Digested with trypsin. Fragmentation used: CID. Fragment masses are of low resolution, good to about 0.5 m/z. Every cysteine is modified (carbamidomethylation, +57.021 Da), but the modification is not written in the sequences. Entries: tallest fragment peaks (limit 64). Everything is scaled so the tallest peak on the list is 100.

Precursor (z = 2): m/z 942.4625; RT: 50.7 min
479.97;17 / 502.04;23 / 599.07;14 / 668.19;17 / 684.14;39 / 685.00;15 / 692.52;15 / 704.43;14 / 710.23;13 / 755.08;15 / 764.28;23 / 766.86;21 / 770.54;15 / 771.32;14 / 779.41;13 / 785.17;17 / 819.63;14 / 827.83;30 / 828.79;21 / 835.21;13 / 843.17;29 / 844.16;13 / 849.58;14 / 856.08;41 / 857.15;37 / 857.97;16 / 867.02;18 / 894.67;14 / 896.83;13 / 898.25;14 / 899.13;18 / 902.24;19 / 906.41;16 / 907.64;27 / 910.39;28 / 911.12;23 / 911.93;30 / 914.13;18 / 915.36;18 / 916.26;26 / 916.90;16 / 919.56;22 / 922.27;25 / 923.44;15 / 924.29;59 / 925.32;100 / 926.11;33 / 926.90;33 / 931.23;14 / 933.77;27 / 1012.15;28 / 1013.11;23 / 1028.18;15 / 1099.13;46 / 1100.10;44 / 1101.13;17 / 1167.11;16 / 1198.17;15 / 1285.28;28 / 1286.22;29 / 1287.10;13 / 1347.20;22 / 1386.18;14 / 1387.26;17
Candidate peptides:
1. VSGQNLSVSGVTAGFGEM(+15.99)K (99%)
Precursor mass error: +0.5 ppm
Matched intensity: 24%
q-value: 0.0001
Neutral mass: 1882.910 Da
Order not fixed by the main ion series: V1-L6, G10-V11, G14-F15, G16-K19
Fragment matches:
479.97;17 (y4) / 502.04;23 (?) / 599.07;14 (b6) / 668.19;17 (b7-H2O) / 684.14;39 (y6) / 685.00;15 (y6 iso1) / 692.52;15 (?) / 704.43;14 (?) / 710.23;13 (?) / 755.08;15 (y7) / 764.28;23 (?) / 766.86;21 (?) / 770.54;15 (?) / 771.32;14 (?) / 779.41;13 (?) / 785.17;17 (b8) / 819.63;14 (?) / 827.83;30 (?) / 828.79;21 (?) / 835.21;13 (?) / 843.17;29 (?) / 844.16;13 (?) / 849.58;14 (?) / 856.08;41 (y8) / 857.15;37 (?) / 857.97;16 (?) / 867.02;18 (?) / 894.67;14 (?) / 896.83;13 (?) / 898.25;14 (?) / 899.13;18 (?) / 902.24;19 (?) / 906.41;16 (?) / 907.64;27 (?) / 910.39;28 (?) / 911.12;23 (b10-H2O) / 911.93;30 (?) / 914.13;18 (?) / 915.36;18 (?) / 916.26;26 (?) / 916.90;16 (?) / 919.56;22 (?) / 922.27;25 (?) / 923.44;15 (?) / 924.29;59 (?) / 925.32;100 (?) / 926.11;33 (?) / 926.90;33 (?) / 931.23;14 (?) / 933.77;27 (?) / 1012.15;28 (y10) / 1013.11;23 (y10 iso1) / 1028.18;15 (b11) / 1099.13;46 (y11) / 1100.10;44 (?) / 1101.13;17 (?) / 1167.11;16 (?) / 1198.17;15 (y12) / 1285.28;28 (y13) / 1286.22;29 (?) / 1287.10;13 (?) / 1347.20;22 (?) / 1386.18;14 (?) / 1387.26;17 (?)